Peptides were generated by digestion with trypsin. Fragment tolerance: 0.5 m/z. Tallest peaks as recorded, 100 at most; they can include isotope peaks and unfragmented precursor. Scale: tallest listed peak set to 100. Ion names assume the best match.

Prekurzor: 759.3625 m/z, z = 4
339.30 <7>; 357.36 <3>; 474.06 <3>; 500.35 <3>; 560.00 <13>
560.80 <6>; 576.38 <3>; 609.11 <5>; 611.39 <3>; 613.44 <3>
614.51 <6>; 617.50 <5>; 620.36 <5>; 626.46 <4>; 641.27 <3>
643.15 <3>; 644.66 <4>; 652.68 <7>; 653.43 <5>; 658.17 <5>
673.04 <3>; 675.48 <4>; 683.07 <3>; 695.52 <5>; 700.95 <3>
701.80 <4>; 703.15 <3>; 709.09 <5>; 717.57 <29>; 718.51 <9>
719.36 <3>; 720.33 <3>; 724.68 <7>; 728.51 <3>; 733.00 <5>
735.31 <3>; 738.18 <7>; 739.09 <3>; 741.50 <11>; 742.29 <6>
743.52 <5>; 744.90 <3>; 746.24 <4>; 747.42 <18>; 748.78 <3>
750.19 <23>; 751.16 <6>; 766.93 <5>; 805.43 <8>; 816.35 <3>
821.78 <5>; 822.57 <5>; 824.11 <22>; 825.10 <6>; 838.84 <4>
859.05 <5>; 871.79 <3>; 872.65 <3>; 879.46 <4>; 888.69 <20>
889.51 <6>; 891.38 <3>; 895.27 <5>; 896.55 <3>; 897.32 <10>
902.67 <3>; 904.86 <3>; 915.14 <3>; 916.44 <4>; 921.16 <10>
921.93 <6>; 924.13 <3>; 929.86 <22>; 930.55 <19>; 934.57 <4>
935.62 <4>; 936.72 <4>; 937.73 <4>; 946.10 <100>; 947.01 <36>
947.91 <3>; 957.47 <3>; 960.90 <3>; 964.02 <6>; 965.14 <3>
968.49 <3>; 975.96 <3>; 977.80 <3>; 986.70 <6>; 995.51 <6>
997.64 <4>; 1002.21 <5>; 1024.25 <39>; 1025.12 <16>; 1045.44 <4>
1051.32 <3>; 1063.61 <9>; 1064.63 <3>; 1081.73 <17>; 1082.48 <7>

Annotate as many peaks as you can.
805.43 -> y7 | 934.57 -> y8 +E | 1063.61 -> y9 +E | 921.16 -> b16-H2O^2 | 929.86 -> b16^2 or b24^3 | 1064.63 -> y9+i

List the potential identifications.
EAEESQKEAEDLKENQIEESEELVTK (99%)